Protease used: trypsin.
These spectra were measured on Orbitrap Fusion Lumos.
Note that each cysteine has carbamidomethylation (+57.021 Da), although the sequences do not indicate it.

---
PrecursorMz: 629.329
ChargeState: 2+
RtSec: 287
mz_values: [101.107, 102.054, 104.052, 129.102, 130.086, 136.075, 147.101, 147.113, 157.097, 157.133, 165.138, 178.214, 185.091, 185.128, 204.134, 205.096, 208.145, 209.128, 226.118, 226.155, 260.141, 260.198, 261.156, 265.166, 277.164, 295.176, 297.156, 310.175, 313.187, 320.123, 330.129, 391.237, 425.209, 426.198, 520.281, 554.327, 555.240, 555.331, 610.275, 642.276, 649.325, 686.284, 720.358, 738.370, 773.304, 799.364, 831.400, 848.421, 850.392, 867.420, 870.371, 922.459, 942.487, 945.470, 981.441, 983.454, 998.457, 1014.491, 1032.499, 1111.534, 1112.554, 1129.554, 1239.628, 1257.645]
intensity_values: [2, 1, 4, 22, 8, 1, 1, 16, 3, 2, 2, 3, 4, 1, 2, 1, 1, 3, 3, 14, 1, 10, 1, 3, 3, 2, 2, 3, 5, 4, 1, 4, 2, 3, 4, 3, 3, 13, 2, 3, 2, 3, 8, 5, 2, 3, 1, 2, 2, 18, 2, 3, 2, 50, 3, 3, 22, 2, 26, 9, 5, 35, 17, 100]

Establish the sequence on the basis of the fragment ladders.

Neutral precursor mass: 1256.643 Da, from m/z 629.329 at charge 2+.

y-ion ladder, read starting at the C-terminus, from H2O plus a proton (19.018):
y1 147.113: +128.095 = K
y2 260.198: +113.085 = L/I
y3 391.237: +131.039 = M
y4 520.281: +129.044 = E
y5 649.325: +129.044 = E
y6 720.358: +71.033 = A
y7 848.421: +128.063 = Q
y8 945.470: +97.049 = P
y9 1032.499: +87.029 = S
y10 1129.554: +97.055 = P
Between the last y ion and the whole peptide (MH+): 128.10 = K

b-ion ladder, read starting at the N-terminus, from a single proton (1.007):
b2 226.155: +225.148 = a gap consistent with K + P
b3 313.187: +87.032 = S
b(n) 738.370: +425.183 = a stretch of undetermined residues
b(n) 867.420: +129.050 = E
b(n) 998.457: +131.037 = M
b(n) 1111.534: +113.077 = L/I
The gap from the last b ion to the whole peptide (MH+, less water) is 128.11, which corresponds to K

The assignment is KPSPQAEEMLK, and calculation gives its mass as 1256.643 Da. The steps do not tell L from I, so the letters chosen there are not shown by the ladders.

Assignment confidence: 99%
Labelled peaks:
101.107: a1
102.054: Imm-E
104.052: Imm-M
129.102: y1-18
130.086: y1-17
147.113: y1
157.097: internal PS-28
185.091: internal PS
208.145: b2-18
209.128: b2-17
226.118: internal PQ
226.155: b2
260.198: y2
295.176: b3-18
297.156: internal PQA
313.187: b3
330.129: internal AEE
391.237: y3
425.209: b8-18(2+)
426.198: internal PQAE
520.281: y4
555.240: internal PQAEE
649.325: y5
686.284: internal PQAEEM
720.358: y6
738.370: b7
831.400: y7-17
848.421: y7
850.392: b8-17
867.420: b8
945.470: y8
981.441: b9-17
998.457: b9
1014.491: y9-18
1032.499: y9
1111.534: b10
1129.554: y10
1257.645: p